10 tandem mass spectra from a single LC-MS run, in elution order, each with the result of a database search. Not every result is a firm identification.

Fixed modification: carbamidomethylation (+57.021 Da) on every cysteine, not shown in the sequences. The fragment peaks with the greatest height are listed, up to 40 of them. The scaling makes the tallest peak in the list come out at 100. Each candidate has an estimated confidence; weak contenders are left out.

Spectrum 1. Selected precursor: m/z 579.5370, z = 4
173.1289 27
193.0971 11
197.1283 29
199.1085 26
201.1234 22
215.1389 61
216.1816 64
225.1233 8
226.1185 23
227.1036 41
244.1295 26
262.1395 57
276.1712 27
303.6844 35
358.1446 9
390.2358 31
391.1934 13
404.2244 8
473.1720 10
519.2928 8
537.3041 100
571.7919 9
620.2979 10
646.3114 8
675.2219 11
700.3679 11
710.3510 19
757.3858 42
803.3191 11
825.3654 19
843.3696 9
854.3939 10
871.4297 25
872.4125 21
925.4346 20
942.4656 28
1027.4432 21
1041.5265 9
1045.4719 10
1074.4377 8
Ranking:
- EIKPEMDSDKTVANGYFKDK (confidence 90%)
Modified residues: none | Chemical formula: C101H159N25O35S | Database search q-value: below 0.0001 | Observed mass: 2314.119 Da
What each peak is: 173.1289 -> internal TV-CO, 199.1085 -> internal PE-CO, 201.1234 -> internal TV, 215.1389 -> a2, 225.1233 -> b2-H2O, 227.1036 -> internal PE, 244.1295 -> y2-H2O, 262.1395 -> y2, 276.1712 -> internal FK, 358.1446 -> internal PEM, 390.2358 -> y3, 473.1720 -> internal PEMD, 519.2928 -> y4-H2O, 537.3041 -> y4, 571.7919 -> y10²⁺, 700.3679 -> y5, 710.3510 -> b6-H2O, 757.3858 -> y6, 825.3654 -> b7-H2O, 854.3939 -> y7-NH3, 871.4297 -> y7, 925.4346 -> y8-NH3, 942.4656 -> y8, 1027.4432 -> b9-H2O, 1041.5265 -> y9

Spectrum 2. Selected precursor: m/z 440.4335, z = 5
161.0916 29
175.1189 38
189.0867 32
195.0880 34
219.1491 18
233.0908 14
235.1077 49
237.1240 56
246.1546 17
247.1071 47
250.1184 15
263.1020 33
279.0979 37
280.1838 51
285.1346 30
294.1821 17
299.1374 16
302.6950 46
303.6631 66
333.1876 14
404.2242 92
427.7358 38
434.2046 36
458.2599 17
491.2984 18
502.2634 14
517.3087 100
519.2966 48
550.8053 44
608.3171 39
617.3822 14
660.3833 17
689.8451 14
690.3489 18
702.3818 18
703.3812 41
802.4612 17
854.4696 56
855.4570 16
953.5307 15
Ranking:
- LKNYLSTYDFVGHFHTKK (confidence 90%)
Modified residues: none | Chemical formula: C104H152N26O27 | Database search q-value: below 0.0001 | Observed mass: 2197.131 Da
What each peak is: 427.7358 -> y7²⁺, 491.2984 -> a4, 502.2634 -> b4-NH3, 519.2966 -> b4, 550.8053 -> y9²⁺, 608.3171 -> y10²⁺, 660.3833 -> y5, 689.8451 -> y11²⁺, 690.3489 -> y11²⁺ isotope, 702.3818 -> b6-NH3, 854.4696 -> y7, 953.5307 -> y8
Probably co-isolated: KESIPFVLASAR, charge 3, m/z 439.92; its peaks: 175.1189 -> y1, 246.1546 -> y2, 333.1876 -> y3, 404.2242 -> y4, 458.2599 -> b4, 517.3087 -> y5

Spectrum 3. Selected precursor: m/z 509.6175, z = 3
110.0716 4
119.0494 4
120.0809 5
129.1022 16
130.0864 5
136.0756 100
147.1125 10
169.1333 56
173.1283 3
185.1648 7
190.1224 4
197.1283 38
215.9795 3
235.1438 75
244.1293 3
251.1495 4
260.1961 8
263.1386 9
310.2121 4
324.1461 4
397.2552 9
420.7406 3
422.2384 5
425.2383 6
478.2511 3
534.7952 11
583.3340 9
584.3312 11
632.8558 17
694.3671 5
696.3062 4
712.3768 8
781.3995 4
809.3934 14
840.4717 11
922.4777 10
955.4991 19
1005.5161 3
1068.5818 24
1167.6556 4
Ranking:
- YVPVIDKEWHLK (confidence 99%)
Modified residues: none | Chemical formula: C74H111N17O18 | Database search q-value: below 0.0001 | Observed mass: 1525.831 Da
What each peak is: 110.0716 -> immonium H, 129.1022 -> y1-H2O, 130.0864 -> y1-NH3, 136.0756 -> immonium Y, 147.1125 -> y1, 169.1333 -> internal VP-CO, 197.1283 -> internal VP, 235.1438 -> a2, 244.1293 -> internal DK, 251.1495 -> internal HL, 260.1961 -> y2, 263.1386 -> b2, 310.2121 -> internal PVI, 324.1461 -> internal WH, 397.2552 -> y3, 420.7406 -> y6²⁺, 422.2384 -> y10³⁺, 425.2383 -> internal PVID, 478.2511 -> y7²⁺, 534.7952 -> y8²⁺, 583.3340 -> y4, 584.3312 -> y9²⁺, 632.8558 -> y10²⁺, 694.3671 -> y5-H2O, 712.3768 -> y5, 840.4717 -> y6, 955.4991 -> y7, 1068.5818 -> y8, 1167.6556 -> y9

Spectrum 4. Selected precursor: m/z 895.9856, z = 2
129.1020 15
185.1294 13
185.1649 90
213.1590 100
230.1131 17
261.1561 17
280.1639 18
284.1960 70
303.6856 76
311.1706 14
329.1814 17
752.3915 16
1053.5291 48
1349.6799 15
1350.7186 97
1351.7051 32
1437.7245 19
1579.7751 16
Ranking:
- VIAASPSITAQNTYINK (confidence 90%)
Modified residues: none | Chemical formula: C79H131N21O26 | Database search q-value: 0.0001 | Observed mass: 1789.957 Da
What each peak is: 129.1020 -> y1-H2O, 185.1294 -> internal IA, 185.1649 -> a2, 213.1590 -> b2, 230.1131 -> internal AAS, 261.1561 -> y2, 284.1960 -> b3, 752.3915 -> y6

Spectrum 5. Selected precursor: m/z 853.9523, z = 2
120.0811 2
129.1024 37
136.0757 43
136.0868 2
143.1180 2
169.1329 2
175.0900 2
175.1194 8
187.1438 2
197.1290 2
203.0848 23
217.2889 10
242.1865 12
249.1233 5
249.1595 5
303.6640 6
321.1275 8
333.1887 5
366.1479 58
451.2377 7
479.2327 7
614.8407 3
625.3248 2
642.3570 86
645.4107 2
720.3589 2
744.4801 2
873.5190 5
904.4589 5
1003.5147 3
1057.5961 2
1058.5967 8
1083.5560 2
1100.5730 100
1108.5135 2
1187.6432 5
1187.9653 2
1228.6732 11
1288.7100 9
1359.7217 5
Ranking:
- MAYLKPVFDPIQER (confidence 99%)
Modified residues: none | Chemical formula: C79H123N19O21S | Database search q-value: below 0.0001 | Observed mass: 1705.890 Da
What each peak is: 120.0811 -> immonium F, 136.0757 -> immonium Y, 169.1329 -> internal PV-CO, 175.0900 -> a2, 175.1194 -> y1, 197.1290 -> internal PV, 203.0848 -> b2, 242.1865 -> internal LK, 366.1479 -> b3, 451.2377 -> a4, 479.2327 -> b4, 614.8407 -> y10²⁺, 625.3248 -> y5-NH3, 642.3570 -> y5, 904.4589 -> y7, 1003.5147 -> y8, 1083.5560 -> y9-NH3, 1100.5730 -> y9, 1228.6732 -> y10

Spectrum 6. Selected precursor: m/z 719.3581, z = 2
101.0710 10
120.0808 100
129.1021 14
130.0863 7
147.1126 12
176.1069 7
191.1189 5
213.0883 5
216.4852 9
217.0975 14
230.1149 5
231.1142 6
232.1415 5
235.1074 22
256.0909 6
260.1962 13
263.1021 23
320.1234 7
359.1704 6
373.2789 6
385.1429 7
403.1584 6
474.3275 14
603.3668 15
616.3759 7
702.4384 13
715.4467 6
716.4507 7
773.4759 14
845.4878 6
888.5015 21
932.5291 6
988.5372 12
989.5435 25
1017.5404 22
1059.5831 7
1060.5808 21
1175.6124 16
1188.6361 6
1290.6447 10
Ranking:
- FDGTEDAVETIIK (confidence 99%)
Modified residues: none | Chemical formula: C63H100N14O24 | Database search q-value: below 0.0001 | Observed mass: 1436.702 Da
What each peak is: 120.0808 -> immonium F, 129.1021 -> y1-H2O, 130.0863 -> y1-NH3, 147.1126 -> y1, 235.1074 -> a2, 260.1962 -> y2, 263.1021 -> b2, 320.1234 -> b3, 373.2789 -> y3, 403.1584 -> b4-H2O, 474.3275 -> y4, 603.3668 -> y5, 702.4384 -> y6, 773.4759 -> y7, 888.5015 -> y8, 1017.5404 -> y9, 1175.6124 -> y11, 1290.6447 -> y12

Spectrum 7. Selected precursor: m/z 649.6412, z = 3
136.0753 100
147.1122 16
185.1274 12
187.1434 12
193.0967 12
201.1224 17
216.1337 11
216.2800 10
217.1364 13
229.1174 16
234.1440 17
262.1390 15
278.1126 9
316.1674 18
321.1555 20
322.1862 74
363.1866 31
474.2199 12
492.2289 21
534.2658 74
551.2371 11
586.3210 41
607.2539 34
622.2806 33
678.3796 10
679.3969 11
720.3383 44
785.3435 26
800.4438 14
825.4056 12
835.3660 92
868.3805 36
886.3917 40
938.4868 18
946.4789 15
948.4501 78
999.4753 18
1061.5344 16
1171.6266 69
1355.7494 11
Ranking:
- SKGDYAYTILDLDETDK (confidence 90%)
Modified residues: none | Chemical formula: C85H131N19O33 | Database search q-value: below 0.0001 | Observed mass: 1945.902 Da
What each peak is: 136.0753 -> immonium Y, 147.1122 -> y1, 201.1224 -> internal LD-CO, 216.1337 -> b2, 229.1174 -> internal LD, 262.1390 -> y2, 363.1866 -> y3, 474.2199 -> y4-H2O, 492.2289 -> y4, 607.2539 -> y5, 622.2806 -> b6, 720.3383 -> y6, 785.3435 -> b7, 835.3660 -> y7, 868.3805 -> b8-H2O, 886.3917 -> b8, 948.4501 -> y8, 999.4753 -> b9, 1061.5344 -> y9

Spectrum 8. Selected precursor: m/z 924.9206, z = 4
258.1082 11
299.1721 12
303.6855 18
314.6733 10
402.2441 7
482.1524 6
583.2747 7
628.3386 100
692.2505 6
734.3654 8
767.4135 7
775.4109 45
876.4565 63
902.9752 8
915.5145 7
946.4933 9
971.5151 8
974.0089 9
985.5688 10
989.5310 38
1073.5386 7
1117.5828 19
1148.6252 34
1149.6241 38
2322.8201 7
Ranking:
- GDDQEFSEENCFQFPLQHSGNIQLTFPENIR (confidence 60%)
Observed mass: 3695.653 Da
What each peak is: 258.1082 -> internal QE, 314.6733 -> y5²⁺, 402.2441 -> y3, 628.3386 -> y5, 692.2505 -> b6, 775.4109 -> y6, 876.4565 -> y7, 971.5151 -> y8-H2O, 974.0089 -> y17-NH3²⁺, 989.5310 -> y8, 1117.5828 -> y9

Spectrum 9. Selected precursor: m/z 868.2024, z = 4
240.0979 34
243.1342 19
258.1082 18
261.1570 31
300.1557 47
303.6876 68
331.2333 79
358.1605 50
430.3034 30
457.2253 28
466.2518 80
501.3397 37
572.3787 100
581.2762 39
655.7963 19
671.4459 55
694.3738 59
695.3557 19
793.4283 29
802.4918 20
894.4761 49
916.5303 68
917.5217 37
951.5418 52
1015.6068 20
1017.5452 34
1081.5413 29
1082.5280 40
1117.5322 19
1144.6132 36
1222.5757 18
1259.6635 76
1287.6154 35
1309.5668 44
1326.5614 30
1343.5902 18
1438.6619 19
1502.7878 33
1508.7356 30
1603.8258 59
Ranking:
- ILEQADVQHCDIFIAITDKDEVNMVAAVLAK (confidence 90%)
Modified residues: only the fixed ones | Chemical formula: C152H249N39O49S2 | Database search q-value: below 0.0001 | Observed mass: 3468.780 Da
What each peak is: 240.0979 -> internal EQ-H2O, 243.1342 -> internal LE, 258.1082 -> internal EQ, 331.2333 -> y3, 430.3034 -> y4, 501.3397 -> y5, 572.3787 -> y6, 671.4459 -> y7, 694.3738 -> y13²⁺, 793.4283 -> y15-H2O²⁺, 802.4918 -> y8, 894.4761 -> y17²⁺, 916.5303 -> y9, 1015.6068 -> y10, 1259.6635 -> y12, 1309.5668 -> b11, 1502.7878 -> y14, 1603.8258 -> y15

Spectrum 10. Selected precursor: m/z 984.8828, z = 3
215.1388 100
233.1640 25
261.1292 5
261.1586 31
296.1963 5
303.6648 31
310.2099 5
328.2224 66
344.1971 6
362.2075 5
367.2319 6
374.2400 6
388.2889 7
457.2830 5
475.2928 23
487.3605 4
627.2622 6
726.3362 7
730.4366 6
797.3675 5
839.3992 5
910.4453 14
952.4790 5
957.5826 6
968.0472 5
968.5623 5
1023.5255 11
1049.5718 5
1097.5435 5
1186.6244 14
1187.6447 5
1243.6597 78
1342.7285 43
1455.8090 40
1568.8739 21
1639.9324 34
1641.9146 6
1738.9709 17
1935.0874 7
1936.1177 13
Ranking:
- TLLFIADDEPVVALLVGNDQVNEVKLK (confidence 99%)
Modified residues: none | Chemical formula: C134H222N32O42 | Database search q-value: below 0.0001 | Observed mass: 2951.627 Da
What each peak is: 215.1388 -> b2, 233.1640 -> internal LF-CO, 261.1586 -> internal LF, 296.1963 -> internal PVV, 310.2099 -> b3-H2O, 328.2224 -> b3, 367.2319 -> internal PVVA, 374.2400 -> internal LLF, 388.2889 -> y3, 457.2830 -> b4-H2O, 475.2928 -> b4, 487.3605 -> y4, 730.4366 -> y6, 957.5826 -> y8, 1097.5435 -> b10-H2O, 1186.6244 -> y10, 1243.6597 -> y11, 1342.7285 -> y12, 1455.8090 -> y13, 1568.8739 -> y14, 1639.9324 -> y15

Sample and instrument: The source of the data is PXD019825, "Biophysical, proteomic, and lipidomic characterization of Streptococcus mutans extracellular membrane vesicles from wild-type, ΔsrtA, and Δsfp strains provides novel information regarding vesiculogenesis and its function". The material is from Streptococcus mutans serotype C. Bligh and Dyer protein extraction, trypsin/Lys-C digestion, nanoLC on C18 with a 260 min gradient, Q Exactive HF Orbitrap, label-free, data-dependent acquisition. Recorded for this sample: material: cytoplasmic membrane; medium: Terleckyj defined medium; genotype: wild type. Digestion protease: trypsin. The instrument in this experiment was Q Exactive HF.